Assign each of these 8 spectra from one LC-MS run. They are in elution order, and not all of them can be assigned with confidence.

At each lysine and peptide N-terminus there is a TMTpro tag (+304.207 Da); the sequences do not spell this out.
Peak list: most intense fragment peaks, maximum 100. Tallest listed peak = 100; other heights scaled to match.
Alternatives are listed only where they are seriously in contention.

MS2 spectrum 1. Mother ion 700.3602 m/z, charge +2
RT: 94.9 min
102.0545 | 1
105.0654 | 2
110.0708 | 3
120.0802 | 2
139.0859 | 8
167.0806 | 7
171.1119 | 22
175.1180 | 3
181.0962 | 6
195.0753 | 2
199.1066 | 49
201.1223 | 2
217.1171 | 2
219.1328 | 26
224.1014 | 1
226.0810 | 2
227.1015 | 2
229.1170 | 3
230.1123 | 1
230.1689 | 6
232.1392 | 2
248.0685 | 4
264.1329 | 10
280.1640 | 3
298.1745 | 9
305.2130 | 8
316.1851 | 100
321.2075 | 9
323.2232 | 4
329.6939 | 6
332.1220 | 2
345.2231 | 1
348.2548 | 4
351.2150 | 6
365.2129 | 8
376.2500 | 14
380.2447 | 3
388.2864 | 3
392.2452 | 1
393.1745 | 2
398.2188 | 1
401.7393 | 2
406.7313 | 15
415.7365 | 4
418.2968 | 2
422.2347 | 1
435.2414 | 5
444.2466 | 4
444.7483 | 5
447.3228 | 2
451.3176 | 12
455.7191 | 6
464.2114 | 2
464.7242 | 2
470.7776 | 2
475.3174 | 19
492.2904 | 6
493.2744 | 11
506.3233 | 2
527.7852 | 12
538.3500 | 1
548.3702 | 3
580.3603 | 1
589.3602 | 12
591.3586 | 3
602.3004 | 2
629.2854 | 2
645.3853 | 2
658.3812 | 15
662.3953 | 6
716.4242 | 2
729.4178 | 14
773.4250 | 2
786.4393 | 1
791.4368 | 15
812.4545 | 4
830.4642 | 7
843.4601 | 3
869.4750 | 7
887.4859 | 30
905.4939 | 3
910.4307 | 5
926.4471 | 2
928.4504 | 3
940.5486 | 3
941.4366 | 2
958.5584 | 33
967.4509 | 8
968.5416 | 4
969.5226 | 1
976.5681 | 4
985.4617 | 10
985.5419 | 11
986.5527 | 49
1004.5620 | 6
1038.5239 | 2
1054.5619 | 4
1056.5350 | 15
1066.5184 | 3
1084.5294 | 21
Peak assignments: {"y3": 316.1851, "b8-H3PO4": 986.5527, "internal PT": 199.1066, "b7-H3PO4": 887.4859, "y2": 219.1328, "internal PT-CO": 171.1119, "b8": 1084.5294, "b2": 475.3174, "b4-H3PO4": 658.3812, "a8": 1056.5350, "b1": 376.2500, "b5-H3PO4": 729.4178, "b3": 589.3602, "b7": 985.4617, "y3-H2O": 298.1745, "b7-H2O": 967.4509, "intact tag": 305.2130, "b6-H3PO4": 830.4642, "internal PT-H2O": 181.0962, "b6-H2O": 910.4307, "a1": 348.2548, "b8-H2O": 1066.5184, "y2-H2O": 201.1223, "a2": 447.3228, "internal ATG": 230.1123}
Possible identities:
#1 AVNS[Phospho]ATGVPTV [very high]
Theoretical neutral mass: 1398.7081 Da | Explained intensity: 57% | Residues the ladder does not order: S4-G7, T10-V11

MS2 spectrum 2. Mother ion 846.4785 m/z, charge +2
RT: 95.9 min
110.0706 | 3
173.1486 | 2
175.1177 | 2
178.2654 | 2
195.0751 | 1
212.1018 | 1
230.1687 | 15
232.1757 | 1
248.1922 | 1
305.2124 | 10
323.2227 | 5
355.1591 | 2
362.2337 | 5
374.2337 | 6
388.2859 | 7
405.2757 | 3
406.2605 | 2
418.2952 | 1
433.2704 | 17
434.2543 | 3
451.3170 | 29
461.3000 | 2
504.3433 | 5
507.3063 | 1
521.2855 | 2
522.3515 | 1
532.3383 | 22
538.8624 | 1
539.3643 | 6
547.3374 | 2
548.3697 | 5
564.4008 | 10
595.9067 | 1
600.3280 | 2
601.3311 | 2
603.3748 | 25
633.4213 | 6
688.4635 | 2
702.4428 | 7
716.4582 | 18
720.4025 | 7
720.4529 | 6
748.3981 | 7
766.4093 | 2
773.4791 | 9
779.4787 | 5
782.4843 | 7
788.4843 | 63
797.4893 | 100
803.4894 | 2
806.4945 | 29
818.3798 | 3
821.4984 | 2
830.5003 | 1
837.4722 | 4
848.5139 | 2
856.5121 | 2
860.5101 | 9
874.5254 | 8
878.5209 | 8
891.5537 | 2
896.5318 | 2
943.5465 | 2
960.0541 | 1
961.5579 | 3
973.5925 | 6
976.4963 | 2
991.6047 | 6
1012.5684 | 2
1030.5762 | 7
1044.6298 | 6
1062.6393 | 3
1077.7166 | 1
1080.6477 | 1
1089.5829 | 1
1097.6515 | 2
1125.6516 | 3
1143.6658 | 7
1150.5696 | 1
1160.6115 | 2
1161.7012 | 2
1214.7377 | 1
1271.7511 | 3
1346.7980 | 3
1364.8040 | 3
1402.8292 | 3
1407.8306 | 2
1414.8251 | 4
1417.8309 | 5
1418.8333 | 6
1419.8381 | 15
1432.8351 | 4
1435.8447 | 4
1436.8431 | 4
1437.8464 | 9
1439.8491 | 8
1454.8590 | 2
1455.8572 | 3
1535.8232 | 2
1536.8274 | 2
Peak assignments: {"precursor-H3PO4++": 797.4893, "y1": 451.3170, "b4": 603.3748, "b3": 532.3383, "b5": 716.4582, "b2": 433.2704, "intact tag": 305.2124, "y2": 564.4008, "b6": 773.4791, "b7": 874.5254, "y6-H3PO4": 878.5209, "b9-H3PO4": 1030.5762, "b10-H3PO4": 1143.6658, "y3-H3PO4": 633.4213, "y7-H3PO4": 991.6047, "y4-H3PO4": 720.4529, "a3": 504.3433, "b1": 362.2337, "precursor-H2O++": 837.4722, "y8-H3PO4": 1062.6393, "a2": 405.2757, "b8": 961.5579, "y5-H3PO4": 821.4984, "a5": 688.4635, "y6": 976.4963, "y9-H3PO4": 1161.7012, "b8-H2O": 943.5465, "b7-H2O": 856.5121, "y8": 1160.6115, "y7": 1089.5829}
Possible identities:
#1 GAVALGTSS[Phospho]LK [very high]
Theoretical neutral mass: 1690.9516 Da | Explained intensity: 49% | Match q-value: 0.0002 | Residues the ladder does not order: none

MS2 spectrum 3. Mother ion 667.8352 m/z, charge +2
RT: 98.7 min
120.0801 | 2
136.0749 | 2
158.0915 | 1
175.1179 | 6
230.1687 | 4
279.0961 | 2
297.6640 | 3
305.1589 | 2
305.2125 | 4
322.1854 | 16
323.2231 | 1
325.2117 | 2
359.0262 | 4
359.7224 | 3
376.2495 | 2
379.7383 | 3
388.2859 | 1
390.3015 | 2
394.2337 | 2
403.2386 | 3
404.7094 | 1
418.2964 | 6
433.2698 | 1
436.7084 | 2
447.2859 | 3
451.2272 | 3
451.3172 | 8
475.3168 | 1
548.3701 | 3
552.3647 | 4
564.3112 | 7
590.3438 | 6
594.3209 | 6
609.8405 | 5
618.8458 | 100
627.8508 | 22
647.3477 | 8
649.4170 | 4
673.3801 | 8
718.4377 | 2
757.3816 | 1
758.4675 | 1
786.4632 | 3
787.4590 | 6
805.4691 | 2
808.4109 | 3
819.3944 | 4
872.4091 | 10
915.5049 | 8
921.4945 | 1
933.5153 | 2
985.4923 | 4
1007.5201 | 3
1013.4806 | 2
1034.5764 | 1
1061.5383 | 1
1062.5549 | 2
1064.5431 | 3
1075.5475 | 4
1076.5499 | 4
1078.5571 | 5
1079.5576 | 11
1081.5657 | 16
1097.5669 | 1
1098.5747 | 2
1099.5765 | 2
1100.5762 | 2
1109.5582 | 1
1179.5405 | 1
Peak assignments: {"precursor-H3PO4++": 618.8458, "y2": 322.1854, "y5-H3PO4": 647.3477, "b6-H3PO4": 915.5049, "b4-H3PO4": 673.3801, "y4": 564.3112, "b1": 418.2964, "b3": 590.3438, "y1": 175.1179, "a6": 985.4923, "y7-H3PO4": 819.3944, "intact tag": 305.2125, "b5-H3PO4": 786.4632, "y3": 451.2272, "imm F": 120.0801, "y2-NH3": 305.1589, "a1": 390.3015, "b6": 1013.4806, "y1-NH3": 158.0915, "b2": 475.3168}
Possible identities:
#1 IGDT[Phospho]IEFR [very high]
Theoretical neutral mass: 1333.6604 Da | Explained intensity: 52% | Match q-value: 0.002 | Residues the ladder does not order: none

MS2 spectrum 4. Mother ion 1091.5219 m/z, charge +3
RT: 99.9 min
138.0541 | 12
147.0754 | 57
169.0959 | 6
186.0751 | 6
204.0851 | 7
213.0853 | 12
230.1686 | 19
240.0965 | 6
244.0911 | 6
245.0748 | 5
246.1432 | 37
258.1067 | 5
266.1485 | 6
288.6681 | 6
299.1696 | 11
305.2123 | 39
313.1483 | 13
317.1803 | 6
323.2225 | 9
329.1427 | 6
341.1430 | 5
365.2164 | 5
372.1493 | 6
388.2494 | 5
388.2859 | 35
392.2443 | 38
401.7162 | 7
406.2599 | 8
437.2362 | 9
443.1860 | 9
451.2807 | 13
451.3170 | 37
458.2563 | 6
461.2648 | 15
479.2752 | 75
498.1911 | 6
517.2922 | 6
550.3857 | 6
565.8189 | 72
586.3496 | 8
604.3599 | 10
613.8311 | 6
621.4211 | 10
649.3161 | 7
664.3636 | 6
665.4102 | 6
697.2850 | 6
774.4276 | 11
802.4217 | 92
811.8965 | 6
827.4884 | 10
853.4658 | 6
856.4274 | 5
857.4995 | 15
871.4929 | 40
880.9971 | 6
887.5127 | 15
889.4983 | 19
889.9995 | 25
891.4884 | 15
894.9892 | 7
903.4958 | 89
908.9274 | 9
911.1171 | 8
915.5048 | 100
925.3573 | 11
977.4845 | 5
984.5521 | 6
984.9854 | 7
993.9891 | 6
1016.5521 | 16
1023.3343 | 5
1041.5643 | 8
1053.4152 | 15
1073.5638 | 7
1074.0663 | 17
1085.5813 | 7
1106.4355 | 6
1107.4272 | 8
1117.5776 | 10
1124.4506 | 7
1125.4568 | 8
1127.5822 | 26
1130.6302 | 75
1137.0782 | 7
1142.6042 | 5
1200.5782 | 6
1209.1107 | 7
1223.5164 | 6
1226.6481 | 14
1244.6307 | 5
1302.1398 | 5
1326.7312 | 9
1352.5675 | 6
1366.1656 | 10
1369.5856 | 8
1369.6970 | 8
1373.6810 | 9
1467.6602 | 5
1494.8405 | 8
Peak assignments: {"b6": 915.5048, "b5": 802.4217, "b11++": 903.4958, "b2": 479.2752, "y1": 147.0754, "intact tag": 305.2123, "b1": 392.2443, "y2": 246.1432, "b8": 1127.5822, "b14++ 13C": 1074.0663, "b2-H2O": 461.2648, "internal PDVM[Oxidation]K": 891.4884, "a6": 887.5127, "b9": 1226.6481, "a2": 451.2807, "y3-H2O": 299.1696, "a5": 774.4276, "b10": 1373.6810, "internal PPEL": 437.2362, "internal ANEQ": 443.1860, "y14-H3PO4": 1369.5856, "b11-NH3++": 894.9892, "b14++": 1073.5638, "b16-NH3++": 1137.0782, "internal PPELPD": 649.3161, "internal EQA": 329.1427, "y3": 317.1803, "internal NEQ": 372.1493, "internal PQD": 341.1430}
Possible identities:
#1 SSPPELPDVM[Oxidation]KPQDSGGS[Phospho]ANEQAVQ [low]
#2 SSPPELPDVM[Oxidation]KPQDS[Phospho]GGSANEQAVQ [low]
The peaks do not settle the modification site.

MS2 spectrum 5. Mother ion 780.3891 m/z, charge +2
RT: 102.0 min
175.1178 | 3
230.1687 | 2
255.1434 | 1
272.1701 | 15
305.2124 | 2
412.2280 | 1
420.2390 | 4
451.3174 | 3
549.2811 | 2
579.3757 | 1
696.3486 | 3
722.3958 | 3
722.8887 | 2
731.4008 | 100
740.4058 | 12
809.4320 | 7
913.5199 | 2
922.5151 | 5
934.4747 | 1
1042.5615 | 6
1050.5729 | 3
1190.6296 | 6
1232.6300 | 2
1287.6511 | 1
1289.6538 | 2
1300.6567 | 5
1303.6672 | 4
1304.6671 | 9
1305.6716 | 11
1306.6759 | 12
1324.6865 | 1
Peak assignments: {"precursor-H3PO4++": 731.4008, "y2": 272.1701, "b4": 809.4320, "y9-H3PO4": 1042.5615, "b8-H3PO4": 1190.6296, "b5": 922.5151, "b1": 420.2390, "b6": 1050.5729, "b3": 696.3486, "y1": 175.1178, "y8-H3PO4": 913.5199, "b2": 549.2811, "intact tag": 305.2124, "y4-H3PO4": 412.2280, "y2-NH3": 255.1434}
Possible identities:
#1 DEFLIQAS[Phospho]PR [very high]
Theoretical neutral mass: 1558.7717 Da | Explained intensity: 69% | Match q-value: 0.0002 | Residues the ladder does not order: A7-S8

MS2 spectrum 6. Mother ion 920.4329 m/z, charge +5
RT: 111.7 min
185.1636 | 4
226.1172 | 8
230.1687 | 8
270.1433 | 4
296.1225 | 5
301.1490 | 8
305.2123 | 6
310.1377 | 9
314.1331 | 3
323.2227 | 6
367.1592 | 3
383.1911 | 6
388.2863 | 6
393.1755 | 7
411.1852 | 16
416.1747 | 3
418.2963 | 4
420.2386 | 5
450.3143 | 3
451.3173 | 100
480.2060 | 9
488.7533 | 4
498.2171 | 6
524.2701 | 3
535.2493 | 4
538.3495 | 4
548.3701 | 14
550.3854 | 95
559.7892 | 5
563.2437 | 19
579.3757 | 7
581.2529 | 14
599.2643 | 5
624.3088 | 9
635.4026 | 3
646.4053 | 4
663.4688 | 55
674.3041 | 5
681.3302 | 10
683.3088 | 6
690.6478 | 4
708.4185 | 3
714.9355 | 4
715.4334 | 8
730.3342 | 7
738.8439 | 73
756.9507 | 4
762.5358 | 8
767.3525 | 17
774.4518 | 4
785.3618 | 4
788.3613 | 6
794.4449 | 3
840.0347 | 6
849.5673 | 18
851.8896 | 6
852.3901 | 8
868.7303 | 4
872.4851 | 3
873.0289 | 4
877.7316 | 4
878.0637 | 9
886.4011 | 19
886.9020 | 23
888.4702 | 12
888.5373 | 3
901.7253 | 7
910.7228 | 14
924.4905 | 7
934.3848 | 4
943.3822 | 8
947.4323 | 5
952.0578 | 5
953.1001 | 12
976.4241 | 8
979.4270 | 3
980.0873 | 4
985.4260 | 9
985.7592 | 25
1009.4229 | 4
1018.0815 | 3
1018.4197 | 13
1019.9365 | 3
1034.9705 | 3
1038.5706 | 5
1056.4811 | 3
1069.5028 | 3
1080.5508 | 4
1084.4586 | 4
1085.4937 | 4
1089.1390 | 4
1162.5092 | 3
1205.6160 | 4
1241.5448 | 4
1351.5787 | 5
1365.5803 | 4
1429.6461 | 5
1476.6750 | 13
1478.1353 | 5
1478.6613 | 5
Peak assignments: {"y1": 451.3173, "y2": 550.3854, "b11++": 738.8439, "y3": 663.4688, "b14-H3PO4++ 13C": 886.9020, "b14-H3PO4++": 886.4011, "y5": 849.5673, "internal PPDT": 411.1852, "b11": 1476.6750, "b10++": 681.3302, "internal PPD": 310.1377, "b9++": 624.3088, "y4": 762.5358, "b13++ 13C": 852.3901, "internal PQ": 226.1172, "b11-NH3++": 730.3342, "b13++": 851.8896, "intact tag": 305.2123, "internal PDT-H2O": 296.1225, "b1": 420.2386, "b8++": 559.7892, "b25-NH3++": 1478.1353, "b23-NH3++": 1365.5803, "internal PQPPD": 535.2493, "b6++": 488.7533, "b7++": 524.2701, "internal PDT": 314.1331, "b17-H3PO4++": 1034.9705}
Possible identities:
#1 DREEAAAAENDPES[Phospho]PAEASDHGLPQPPDTS[Phospho]TVSVIVK [very low]
#2 DREEAAAAENDPES[Phospho]PAEAS[Phospho]DHGLPQPPDTSTVSVIVK [very low]
#3 DREEAAAAENDPES[Phospho]PAEASDHGLPQPPDT[Phospho]STVSVIVK [very low]
#4 DREEAAAAENDPES[Phospho]PAEASDHGLPQPPDTST[Phospho]VSVIVK [very low]
The peaks do not settle the modification site.

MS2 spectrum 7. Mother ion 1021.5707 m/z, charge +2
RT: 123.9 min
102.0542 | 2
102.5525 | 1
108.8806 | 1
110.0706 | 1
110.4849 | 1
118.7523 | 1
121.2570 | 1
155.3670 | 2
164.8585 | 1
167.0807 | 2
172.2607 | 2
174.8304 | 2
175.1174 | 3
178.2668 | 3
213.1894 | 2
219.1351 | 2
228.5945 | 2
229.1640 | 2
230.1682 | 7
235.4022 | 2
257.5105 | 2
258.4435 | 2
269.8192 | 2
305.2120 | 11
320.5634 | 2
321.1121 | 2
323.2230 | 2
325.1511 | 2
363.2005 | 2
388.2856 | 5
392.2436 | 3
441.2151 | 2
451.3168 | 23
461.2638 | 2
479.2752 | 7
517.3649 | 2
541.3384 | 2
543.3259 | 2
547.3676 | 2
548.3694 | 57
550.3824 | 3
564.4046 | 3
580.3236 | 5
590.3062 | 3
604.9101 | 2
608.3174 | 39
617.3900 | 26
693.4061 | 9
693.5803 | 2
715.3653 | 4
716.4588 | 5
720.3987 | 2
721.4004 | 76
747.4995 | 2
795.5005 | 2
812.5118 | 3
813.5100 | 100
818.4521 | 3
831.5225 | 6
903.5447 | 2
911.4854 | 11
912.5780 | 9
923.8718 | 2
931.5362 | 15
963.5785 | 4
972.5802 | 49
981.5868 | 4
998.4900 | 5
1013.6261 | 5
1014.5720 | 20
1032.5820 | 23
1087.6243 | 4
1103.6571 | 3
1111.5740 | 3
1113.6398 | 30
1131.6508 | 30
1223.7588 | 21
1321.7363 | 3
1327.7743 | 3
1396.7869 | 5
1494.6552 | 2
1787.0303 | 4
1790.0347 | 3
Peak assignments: {"y5-H3PO4": 813.5100, "b4": 721.4004, "y2": 548.3694, "precursor-H3PO4++": 972.5802, "b3": 608.3174, "b8-H2O": 1113.6398, "b8": 1131.6508, "y3-H3PO4": 617.3900, "y1": 451.3168, "b7": 1032.5820, "y9-H3PO4": 1223.7588, "b7-H2O": 1014.5720, "b6": 931.5362, "y5": 911.4854, "intact tag": 305.2120, "y6-H3PO4": 912.5780, "a4": 693.4061, "b2": 479.2752, "y7-H3PO4": 1013.6261, "y4-H3PO4": 716.4588, "a3": 580.3236, "b11-H3PO4": 1396.7869, "y3": 715.3653, "b10": 1327.7743, "b1": 392.2436, "b5": 818.4521, "a8": 1103.6571, "y9": 1321.7363, "b3-H2O": 590.3062, "a6": 903.5447, "b2-H2O": 461.2638, "imm E": 102.0542}
Possible identities:
#1 SSELPLTVPVS[Phospho]PK [very high]
Theoretical neutral mass: 2041.1358 Da | Explained intensity: 83% | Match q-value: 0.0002 | Residues the ladder does not order: P9-V10

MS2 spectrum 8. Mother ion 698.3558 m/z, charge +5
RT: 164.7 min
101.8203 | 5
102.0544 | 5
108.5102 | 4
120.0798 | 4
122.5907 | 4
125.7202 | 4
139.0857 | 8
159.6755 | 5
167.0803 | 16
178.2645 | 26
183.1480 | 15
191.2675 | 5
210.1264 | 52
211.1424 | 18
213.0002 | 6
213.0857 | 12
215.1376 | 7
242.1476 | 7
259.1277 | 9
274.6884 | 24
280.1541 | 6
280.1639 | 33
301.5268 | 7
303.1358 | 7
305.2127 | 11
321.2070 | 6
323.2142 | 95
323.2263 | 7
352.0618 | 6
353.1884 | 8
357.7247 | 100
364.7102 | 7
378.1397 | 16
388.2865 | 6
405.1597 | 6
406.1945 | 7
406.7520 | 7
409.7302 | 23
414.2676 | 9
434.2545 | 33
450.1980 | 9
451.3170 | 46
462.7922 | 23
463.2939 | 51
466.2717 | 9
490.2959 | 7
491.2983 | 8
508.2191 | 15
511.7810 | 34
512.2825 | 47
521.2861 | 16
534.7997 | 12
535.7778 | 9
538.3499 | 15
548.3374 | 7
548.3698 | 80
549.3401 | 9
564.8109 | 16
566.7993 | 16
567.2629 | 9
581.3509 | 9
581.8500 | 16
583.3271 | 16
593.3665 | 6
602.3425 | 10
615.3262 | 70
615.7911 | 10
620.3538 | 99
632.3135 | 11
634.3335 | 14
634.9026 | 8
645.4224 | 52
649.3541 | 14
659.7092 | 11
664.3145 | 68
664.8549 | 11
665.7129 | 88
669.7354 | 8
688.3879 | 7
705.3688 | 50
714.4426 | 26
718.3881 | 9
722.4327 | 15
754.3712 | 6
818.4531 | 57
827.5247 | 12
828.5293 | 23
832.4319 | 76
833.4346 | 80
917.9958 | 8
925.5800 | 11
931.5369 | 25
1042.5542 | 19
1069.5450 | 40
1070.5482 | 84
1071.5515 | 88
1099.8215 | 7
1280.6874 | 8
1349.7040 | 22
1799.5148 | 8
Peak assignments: {"y9-H3PO4++": 615.3262, "y9++": 664.3145, "b5": 818.4531, "b4": 705.3688, "y1": 451.3170, "b1": 434.2545, "b6": 931.5369, "y8-H3PO4++": 566.7993, "y4": 722.4327, "y2": 538.3499, "b3": 634.3335, "y10-H3PO4++": 664.8549, "intact tag": 305.2127, "y9-CH4SO++": 632.3135, "y8++": 615.7911, "y7++": 567.2629, "internal TTDS": 405.1597, "imm E": 102.0544}
Possible identities:
#1 EAEALLQSMGLTTDSPIVPPPM[Oxidation]S[Phospho]PSSK [high]
Theoretical neutral mass: 3486.7524 Da | Explained intensity: 21% | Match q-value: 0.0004 | Residues the ladder does not order: A2-E3, Q7-V18, P21-S23, P24-S25

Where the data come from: The sample: fraction: 5. Proteins were proteolysed with trypsin. The data were collected using HCD fragmentation.